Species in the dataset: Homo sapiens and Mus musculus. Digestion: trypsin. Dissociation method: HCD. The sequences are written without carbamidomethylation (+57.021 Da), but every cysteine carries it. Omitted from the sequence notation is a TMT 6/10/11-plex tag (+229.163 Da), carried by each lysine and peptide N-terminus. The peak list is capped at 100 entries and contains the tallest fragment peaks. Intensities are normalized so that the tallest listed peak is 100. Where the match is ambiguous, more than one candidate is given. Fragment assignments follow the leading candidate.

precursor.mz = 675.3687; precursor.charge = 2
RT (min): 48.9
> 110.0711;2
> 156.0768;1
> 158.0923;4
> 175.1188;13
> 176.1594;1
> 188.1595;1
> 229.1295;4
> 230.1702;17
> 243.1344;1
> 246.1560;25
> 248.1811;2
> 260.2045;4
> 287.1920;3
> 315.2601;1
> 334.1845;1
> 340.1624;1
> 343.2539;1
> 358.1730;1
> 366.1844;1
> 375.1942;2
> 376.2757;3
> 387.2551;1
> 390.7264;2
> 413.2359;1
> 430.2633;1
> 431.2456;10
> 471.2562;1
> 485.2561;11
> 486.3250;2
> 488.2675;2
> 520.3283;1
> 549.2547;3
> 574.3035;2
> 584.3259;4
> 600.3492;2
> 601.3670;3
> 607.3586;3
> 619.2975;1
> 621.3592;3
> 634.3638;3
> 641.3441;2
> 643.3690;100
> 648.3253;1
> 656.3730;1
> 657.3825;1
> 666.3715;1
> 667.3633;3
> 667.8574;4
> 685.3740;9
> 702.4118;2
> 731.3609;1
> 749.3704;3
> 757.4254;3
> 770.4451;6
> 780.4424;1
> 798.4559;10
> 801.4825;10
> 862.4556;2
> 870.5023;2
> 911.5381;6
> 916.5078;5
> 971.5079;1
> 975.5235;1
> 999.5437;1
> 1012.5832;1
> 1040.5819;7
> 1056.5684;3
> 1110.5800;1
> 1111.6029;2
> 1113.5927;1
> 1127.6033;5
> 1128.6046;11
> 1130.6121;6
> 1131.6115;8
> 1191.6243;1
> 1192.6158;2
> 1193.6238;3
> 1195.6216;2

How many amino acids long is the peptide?
The peptide has 10 residues.

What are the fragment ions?
  158.0923 y1-NH3
  175.1188 y1
  229.1295 y2-NH3
  230.1702 tag ion
  246.1560 y2
  287.1920 b1
  358.1730 y3-NH3
  375.1942 y3
  471.2562 y4-NH3
  485.2561 b3-CH4SO
  549.2547 b3
  584.3259 b4-CH4SO
  601.3670 y5
  643.3690 precursor-CH4SO²⁺
  648.3253 b4
  685.3740 b5-CH4SO
  702.4118 y6
  731.3609 b5-H2O
  749.3704 b5
  798.4559 b6-CH4SO
  801.4825 y7
  862.4556 b6
  911.5381 b7-CH4SO
  916.5078 y8
  999.5437 y9-CH4SO
  1040.5819 b8-CH4SO

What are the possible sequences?
1. GM(ox)DVTLLEAR: 99%

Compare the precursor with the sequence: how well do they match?
Calculated m/z: 675.3684; error: +0.4 ppm.

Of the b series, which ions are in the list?
b1, b3, b4, b5 and b6.